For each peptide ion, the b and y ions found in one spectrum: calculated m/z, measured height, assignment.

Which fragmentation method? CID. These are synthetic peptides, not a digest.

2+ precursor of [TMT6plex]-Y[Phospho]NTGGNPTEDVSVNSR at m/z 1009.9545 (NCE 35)
376.194  8.0 = y3; 473.200  7.0 = b1; 475.262  5.0 = y4
562.294  24.0 = y5; 587.243  8.0 = b2; 661.363  100.0 = y6
688.290  5.0 = b3; 745.312  6.0 = b4; 773.858  2.0 = y15++
776.390  29.0 = y7; 802.333  9.0 = b5; 905.432  11.0 = y8
916.376  78.0 = b6; 1103.533  65.0 = y10; 1114.477  1.0 = b8
1217.576  9.0 = y11; 1243.519  14.0 = b9; 1274.597  10.0 = y12
1331.619  18.0 = y13; 1358.546  78.0 = b10; 1432.666  8.0 = y14
1457.615  24.0 = b11; 1544.647  1.0 = b12; 1546.709  10.0 = y15
1643.715  4.0 = b13; 1757.758  5.0 = b14; 1844.790  3.0 = b15

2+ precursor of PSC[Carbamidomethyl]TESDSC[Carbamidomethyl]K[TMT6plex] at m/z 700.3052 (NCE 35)
345.123  7.0 = b3; 376.276  20.0 = y1; 446.170  6.0 = b4
477.724  3.0 = y6++; 528.247  9.0 = y7++; 536.306  34.0 = y2
575.213  17.0 = b5; 608.263  21.0 = y8++; 623.338  100.0 = y3
651.779  15.0 = y9++; 662.245  12.0 = b6; 738.365  36.0 = y4
777.272  31.0 = b7; 825.397  80.0 = y5; 864.304  6.0 = b8
954.440  45.0 = y6; 1024.335  6.0 = b9; 1055.488  34.0 = y7
1215.518  6.0 = y8; 1302.550  3.0 = y9

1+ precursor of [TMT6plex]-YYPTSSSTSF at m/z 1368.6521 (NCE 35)
393.234  10.0 = b1; 441.198  1.0 = y4; 528.230  17.0 = y5
556.297  75.0 = b2; 615.262  2.0 = y6; 653.350  4.0 = b3
754.397  19.0 = b4; 813.362  46.0 = y8; 841.429  25.0 = b5
928.461  31.0 = b6; 976.426  53.0 = y9; 1015.493  31.0 = b7
1116.541  100.0 = b8; 1203.573  76.0 = b9